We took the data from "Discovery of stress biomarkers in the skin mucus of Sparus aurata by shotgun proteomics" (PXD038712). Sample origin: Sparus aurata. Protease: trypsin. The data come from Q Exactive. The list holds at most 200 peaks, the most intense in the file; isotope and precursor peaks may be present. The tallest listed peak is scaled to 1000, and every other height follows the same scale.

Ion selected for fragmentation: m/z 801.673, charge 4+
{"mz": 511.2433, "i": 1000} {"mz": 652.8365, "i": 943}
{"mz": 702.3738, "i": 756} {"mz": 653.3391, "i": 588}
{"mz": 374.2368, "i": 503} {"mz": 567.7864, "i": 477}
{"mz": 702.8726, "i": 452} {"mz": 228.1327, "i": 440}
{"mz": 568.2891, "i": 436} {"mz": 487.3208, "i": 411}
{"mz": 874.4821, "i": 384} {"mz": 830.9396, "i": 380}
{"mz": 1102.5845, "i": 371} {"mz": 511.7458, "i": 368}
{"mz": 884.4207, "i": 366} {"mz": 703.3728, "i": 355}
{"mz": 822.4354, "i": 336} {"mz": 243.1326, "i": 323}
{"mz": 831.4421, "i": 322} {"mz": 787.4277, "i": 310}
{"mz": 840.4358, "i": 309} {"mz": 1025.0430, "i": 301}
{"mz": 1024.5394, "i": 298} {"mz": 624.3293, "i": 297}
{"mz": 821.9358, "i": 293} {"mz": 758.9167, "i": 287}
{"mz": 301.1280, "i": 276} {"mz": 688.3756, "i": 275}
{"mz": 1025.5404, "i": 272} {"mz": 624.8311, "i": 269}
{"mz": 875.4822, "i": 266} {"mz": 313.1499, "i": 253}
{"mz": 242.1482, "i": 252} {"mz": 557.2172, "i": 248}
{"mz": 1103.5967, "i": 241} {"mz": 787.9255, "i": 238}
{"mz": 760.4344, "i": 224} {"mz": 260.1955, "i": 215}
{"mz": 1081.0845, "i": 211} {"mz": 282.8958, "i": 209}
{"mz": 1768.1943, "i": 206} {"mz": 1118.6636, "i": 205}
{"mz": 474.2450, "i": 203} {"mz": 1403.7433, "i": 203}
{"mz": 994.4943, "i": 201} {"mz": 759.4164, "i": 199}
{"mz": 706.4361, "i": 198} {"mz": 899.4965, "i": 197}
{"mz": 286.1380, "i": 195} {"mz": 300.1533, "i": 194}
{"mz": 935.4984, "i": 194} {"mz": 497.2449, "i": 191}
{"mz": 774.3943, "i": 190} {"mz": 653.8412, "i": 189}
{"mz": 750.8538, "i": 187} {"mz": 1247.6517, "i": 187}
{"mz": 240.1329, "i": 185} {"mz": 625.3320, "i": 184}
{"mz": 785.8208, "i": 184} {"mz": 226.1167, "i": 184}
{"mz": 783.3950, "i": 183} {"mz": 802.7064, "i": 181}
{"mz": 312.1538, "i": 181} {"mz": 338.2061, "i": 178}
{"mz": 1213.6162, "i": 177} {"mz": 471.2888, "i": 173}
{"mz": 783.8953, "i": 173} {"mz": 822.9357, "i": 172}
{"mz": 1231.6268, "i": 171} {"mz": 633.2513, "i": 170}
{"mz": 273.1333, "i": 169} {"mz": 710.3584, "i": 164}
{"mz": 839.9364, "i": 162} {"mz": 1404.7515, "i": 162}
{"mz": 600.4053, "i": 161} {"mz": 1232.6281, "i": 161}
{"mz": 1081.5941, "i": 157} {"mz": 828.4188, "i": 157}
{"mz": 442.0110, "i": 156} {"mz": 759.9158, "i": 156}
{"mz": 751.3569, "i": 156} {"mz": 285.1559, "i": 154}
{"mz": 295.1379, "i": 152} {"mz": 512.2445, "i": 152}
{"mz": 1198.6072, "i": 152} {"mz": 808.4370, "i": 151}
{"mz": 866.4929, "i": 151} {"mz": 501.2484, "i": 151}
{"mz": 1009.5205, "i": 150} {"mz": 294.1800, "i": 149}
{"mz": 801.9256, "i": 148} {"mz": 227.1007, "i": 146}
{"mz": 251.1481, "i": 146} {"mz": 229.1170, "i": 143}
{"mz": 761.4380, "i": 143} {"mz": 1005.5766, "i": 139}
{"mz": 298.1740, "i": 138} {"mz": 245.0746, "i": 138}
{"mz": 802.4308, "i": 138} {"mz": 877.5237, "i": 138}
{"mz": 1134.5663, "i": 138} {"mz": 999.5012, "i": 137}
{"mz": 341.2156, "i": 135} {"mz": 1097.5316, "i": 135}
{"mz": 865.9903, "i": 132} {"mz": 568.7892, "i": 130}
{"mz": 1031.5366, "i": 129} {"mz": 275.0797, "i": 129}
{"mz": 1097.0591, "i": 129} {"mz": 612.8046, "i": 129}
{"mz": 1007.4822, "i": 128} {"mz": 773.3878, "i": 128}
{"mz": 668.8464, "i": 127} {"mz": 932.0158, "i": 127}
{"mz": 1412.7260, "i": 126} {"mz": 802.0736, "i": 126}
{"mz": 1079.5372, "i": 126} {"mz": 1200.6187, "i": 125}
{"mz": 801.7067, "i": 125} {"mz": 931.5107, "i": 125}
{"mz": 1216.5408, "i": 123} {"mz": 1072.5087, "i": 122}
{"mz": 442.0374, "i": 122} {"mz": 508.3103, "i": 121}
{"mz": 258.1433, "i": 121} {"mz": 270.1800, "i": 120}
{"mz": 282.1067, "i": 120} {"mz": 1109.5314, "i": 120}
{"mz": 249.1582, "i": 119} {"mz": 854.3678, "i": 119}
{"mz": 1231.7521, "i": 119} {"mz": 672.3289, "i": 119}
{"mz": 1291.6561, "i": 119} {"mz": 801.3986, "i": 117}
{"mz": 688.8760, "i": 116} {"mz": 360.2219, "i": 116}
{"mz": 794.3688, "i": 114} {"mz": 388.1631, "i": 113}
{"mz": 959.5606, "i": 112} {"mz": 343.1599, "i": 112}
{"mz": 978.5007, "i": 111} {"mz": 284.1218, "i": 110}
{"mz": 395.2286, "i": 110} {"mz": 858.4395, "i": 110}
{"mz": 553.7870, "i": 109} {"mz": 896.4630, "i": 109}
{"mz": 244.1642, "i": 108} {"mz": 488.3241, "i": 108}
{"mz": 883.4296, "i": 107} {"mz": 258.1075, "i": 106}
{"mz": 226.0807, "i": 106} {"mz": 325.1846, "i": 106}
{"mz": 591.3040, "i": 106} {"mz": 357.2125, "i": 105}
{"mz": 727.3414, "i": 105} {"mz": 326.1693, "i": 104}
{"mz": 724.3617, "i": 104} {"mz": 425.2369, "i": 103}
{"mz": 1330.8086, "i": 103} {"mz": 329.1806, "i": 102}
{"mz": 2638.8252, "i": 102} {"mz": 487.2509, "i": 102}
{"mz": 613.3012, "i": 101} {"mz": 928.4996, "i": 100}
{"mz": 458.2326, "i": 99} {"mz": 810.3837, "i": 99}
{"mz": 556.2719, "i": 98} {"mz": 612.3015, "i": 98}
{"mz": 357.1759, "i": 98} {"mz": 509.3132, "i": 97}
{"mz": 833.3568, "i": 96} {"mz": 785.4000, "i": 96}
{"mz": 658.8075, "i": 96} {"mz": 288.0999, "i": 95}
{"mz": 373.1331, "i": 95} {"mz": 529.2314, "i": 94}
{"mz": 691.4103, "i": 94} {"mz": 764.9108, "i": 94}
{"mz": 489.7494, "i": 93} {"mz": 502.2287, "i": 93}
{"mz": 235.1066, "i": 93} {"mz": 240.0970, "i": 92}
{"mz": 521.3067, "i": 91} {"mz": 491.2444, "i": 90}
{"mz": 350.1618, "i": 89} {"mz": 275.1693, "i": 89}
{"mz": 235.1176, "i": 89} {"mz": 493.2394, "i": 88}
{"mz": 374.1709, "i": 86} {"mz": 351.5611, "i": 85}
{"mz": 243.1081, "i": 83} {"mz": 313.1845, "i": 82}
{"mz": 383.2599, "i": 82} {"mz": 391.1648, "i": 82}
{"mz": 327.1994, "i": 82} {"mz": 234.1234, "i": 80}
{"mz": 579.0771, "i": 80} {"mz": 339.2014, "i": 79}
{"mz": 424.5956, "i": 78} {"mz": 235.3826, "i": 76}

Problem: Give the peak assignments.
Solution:
260.1955  y2
374.2368  y3
487.3208  y4
244.1642  y4²⁺
600.4053  y5
760.4344  y6
874.4821  y7
1102.5845  y9
1231.6268  y10
301.1280  b2
529.2314  b4
884.4207  b7
511.2433  b8²⁺
1134.5663  b9
567.7864  b9²⁺
1247.6517  b10
624.3293  b10²⁺
652.8365  b11²⁺
1403.7433  b12
702.3738  b12²⁺
758.9167  b13²⁺
787.4277  b14²⁺
830.9396  b15²⁺
357.2125  y3-NH3
1213.6162  y10-H2O
821.9358  b15-H2O²⁺
822.4354  b15-NH3²⁺
978.5007  b18-NH3²⁺
273.1333  a2
228.1327  int. LN
229.1170  int. LD
240.0970  int. QE-H2O
240.1329  int. LGS-H2O
242.1482  int. QL
245.0746  int. ED
251.1481  int. HI
258.1075  int. QE
258.1433  int. LGS
270.1800  int. LGV
275.0797  int. NC[Carbamidomethyl]
295.1379  int. PSQ-H2O
313.1499  int. PSQ
327.1994  int. GVLG
341.2156  int. IIN
343.1599  int. DLN
357.1759  int. LDQ
373.1331  int. QED
388.1631  int. LNC[Carbamidomethyl]
501.2484  int. LNC[Carbamidomethyl]I
557.2172  int. PSQED
488.3241  y4 M+1
511.7458  b8²⁺ M+1
512.2445  b8²⁺ M+2
568.2891  b9²⁺ M+1
568.7892  b9²⁺ M+2
624.8311  b10²⁺ M+1
625.3320  b10²⁺ M+2
653.3391  b11²⁺ M+1
653.8412  b11²⁺ M+2
702.8726  b12²⁺ M+1
703.3728  b12²⁺ M+2
759.4164  b13²⁺ M+1
759.9158  b13²⁺ M+2
761.4380  y6 M+1
787.9255  b14²⁺ M+1
822.9357  b15-NH3²⁺ M+1
831.4421  b15²⁺ M+1
875.4822  y7 M+1
1103.5967  y9 M+1
1232.6281  y10 M+1
1404.7515  b12 M+1

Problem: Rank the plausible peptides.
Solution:
1. HYLDQLNHILGVLGSPSQEDLNC[Carbamidomethyl]IINLK 90%